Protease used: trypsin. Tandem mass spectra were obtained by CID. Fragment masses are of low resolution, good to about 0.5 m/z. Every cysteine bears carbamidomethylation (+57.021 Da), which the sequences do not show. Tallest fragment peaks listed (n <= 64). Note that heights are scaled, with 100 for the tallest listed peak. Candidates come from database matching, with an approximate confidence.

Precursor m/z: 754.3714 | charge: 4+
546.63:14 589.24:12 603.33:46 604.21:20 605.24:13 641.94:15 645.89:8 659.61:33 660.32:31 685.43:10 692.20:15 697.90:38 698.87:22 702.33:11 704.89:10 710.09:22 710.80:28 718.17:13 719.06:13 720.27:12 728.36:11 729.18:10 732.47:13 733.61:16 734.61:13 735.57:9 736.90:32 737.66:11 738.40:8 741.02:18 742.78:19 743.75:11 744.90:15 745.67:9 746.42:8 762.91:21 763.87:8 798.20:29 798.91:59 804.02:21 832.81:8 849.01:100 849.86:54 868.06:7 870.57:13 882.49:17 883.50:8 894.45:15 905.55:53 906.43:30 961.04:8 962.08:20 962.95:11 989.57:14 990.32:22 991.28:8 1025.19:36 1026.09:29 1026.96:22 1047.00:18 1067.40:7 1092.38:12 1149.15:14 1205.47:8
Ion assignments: 589.24 -> b5, 603.33 -> b10²⁺, 660.32 -> b11²⁺, 736.90 -> b13-H2O²⁺, 762.91 -> y13²⁺, 849.01 -> y15²⁺, 868.06 -> b15²⁺, 905.55 -> y16²⁺, 962.08 -> y17²⁺, 1067.40 -> b18²⁺, 1092.38 -> b9, 1149.15 -> b19²⁺, 1205.47 -> b10 or b20²⁺
Candidates:
#1 KSDEENLFEIITADEVHYYLQAATSK (near certain, 99%)
Formula: C134H204N32O47
Calculated mass: 3013.4557 Da
Mass error: +0.3 ppm
Intensity explained: 29%
Backbone bonds with an ion: 8 of 25
Order not fixed by the main ion series: K1-E5, N6-E9, T12-A13, D14-E15, V16-Y18, L20-K26